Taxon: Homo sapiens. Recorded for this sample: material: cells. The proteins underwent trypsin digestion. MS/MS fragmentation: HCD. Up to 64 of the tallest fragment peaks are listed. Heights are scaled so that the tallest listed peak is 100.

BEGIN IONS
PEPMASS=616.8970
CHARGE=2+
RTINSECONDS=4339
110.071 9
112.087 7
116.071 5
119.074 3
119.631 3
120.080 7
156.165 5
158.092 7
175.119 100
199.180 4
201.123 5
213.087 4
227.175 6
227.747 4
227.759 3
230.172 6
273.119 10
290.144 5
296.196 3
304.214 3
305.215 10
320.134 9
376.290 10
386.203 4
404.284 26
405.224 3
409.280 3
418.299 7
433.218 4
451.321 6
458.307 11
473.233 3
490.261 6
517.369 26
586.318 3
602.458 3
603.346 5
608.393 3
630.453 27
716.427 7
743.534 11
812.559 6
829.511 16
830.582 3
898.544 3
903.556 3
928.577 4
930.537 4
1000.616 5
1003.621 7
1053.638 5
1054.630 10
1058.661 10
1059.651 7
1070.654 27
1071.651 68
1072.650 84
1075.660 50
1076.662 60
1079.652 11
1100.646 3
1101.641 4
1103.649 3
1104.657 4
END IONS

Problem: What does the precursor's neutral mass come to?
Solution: Multiplying (m/z − 1.00728) by 2 gives a neutral mass of 1231.779 Da.

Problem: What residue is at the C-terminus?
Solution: Arginine, written R.

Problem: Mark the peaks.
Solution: 175.12 -> y1 +R; 290.14 -> y2 +D; 490.26 -> y4 +SL; 603.35 -> y5 +L; 716.43 -> y6 +I; 829.51 -> y7 +I; 404.28 -> b1 +[TMTpro]-V; 517.37 -> b2 +I; 630.45 -> b3 +I; 743.53 -> b4 +L; 830.58 -> b5 +S; 1058.66 -> b7 +LD; 158.09 -> y1-NH3; 273.12 -> y2-NH3; 386.20 -> y3-NH3; 473.23 -> y4-NH3; 586.32 -> y5-NH3; 812.56 -> b5-H2O; 376.29 -> a1; 602.46 -> a3; 608.39 -> parent-NH3^2; 112.09 -> imm(R-NH3); 305.22 -> tag ion

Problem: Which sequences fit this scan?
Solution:
1) [TMTpro]-VIILSLDR | 0.99

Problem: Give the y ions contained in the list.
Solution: y1, y2, y4, y5, y6 and y7.